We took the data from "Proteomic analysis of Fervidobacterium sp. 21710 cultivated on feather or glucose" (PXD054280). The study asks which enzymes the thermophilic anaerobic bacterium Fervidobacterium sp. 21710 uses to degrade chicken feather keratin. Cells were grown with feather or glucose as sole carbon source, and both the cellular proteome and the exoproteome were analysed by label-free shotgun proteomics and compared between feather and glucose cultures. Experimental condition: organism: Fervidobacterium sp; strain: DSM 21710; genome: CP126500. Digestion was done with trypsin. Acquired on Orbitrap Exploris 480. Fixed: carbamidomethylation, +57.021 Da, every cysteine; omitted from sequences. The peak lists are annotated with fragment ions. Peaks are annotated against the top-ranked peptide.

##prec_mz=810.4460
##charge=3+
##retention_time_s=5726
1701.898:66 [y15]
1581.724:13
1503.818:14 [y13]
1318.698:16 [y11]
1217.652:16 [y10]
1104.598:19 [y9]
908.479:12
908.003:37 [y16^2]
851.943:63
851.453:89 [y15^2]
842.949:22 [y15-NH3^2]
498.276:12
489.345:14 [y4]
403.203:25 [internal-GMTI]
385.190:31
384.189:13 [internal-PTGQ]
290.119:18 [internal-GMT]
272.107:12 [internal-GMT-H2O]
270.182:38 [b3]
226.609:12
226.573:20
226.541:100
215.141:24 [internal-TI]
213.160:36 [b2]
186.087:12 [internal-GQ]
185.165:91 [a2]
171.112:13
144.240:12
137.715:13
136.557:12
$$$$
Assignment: LVGMTIIPTGQTIEDEIETLKK
Certainty: 0.90
Lower-ranked matches: -
Modified residues: none
Formula: C107H185N25O36S
Mass error: +1.1 ppm
Order taken from the database: L1-V2, M4-I6, P8-T9, G10-Q11, E14-E18, T19-K22